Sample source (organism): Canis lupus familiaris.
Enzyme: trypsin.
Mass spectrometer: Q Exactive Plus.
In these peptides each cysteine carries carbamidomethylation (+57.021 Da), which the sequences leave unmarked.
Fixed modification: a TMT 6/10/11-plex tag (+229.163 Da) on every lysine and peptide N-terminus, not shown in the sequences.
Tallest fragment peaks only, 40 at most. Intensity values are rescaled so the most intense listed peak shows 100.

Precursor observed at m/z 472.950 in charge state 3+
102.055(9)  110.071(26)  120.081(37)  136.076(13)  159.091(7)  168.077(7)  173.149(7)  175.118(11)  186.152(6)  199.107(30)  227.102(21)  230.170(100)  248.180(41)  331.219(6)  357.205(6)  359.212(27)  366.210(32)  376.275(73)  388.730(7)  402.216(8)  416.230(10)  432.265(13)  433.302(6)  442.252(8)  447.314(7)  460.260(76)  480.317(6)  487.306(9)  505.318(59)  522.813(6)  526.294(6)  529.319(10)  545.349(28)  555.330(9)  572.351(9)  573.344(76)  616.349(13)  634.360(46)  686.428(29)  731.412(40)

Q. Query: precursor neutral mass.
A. First m/z − 1.00728, then × 3: 1415.828 Da.

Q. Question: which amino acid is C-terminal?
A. K = lysine.

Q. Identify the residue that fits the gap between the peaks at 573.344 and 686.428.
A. The gap comes to 113.084. The residue that fits is leucine or isoleucine (L/I), residue mass 113.084.

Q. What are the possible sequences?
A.
* ETILPEEK: 0.99

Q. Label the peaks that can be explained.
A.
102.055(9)[E immonium]  110.071(26)[unassigned]  120.081(37)[unassigned]  136.076(13)[unassigned]  159.091(7)[unassigned]  168.077(7)[unassigned]  173.149(7)[unassigned]  175.118(11)[unassigned]  186.152(6)[unassigned]  199.107(30)[PE-CO internal]  227.102(21)[PE internal]  230.170(100)[cleaved tag]  248.180(41)[unassigned]  331.219(6)[a1+]  357.205(6)[y4-H2O++]  359.212(27)[b1+]  366.210(32)[y4++]  376.275(73)[y1+]  388.730(7)[unassigned]  402.216(8)[unassigned]  416.230(10)[unassigned]  432.265(13)[a2+]  433.302(6)[unassigned]  442.252(8)[b2-H2O+]  447.314(7)[unassigned]  460.260(76)[b2+]  480.317(6)[unassigned]  487.306(9)[y2-H2O+]  505.318(59)[y2+]  522.813(6)[unassigned]  526.294(6)[unassigned]  529.319(10)[unassigned]  545.349(28)[a3+]  555.330(9)[b3-H2O+]  572.351(9)[unassigned]  573.344(76)[b3+]  616.349(13)[y3-H2O+]  634.360(46)[y3+]  686.428(29)[b4+]  731.412(40)[y4+]

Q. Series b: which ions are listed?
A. b1, b2, b3 and b4.

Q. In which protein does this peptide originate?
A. Mimecan (OGN, A0A8P0S8G7), residues 125 to 132; number of other genes with the same peptide: 1.

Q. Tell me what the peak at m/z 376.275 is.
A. The peak at m/z 376.275 is the ion y1+, which here means the last residue (K), charge 1+.

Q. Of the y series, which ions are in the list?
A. y1, y2, y3 and y4.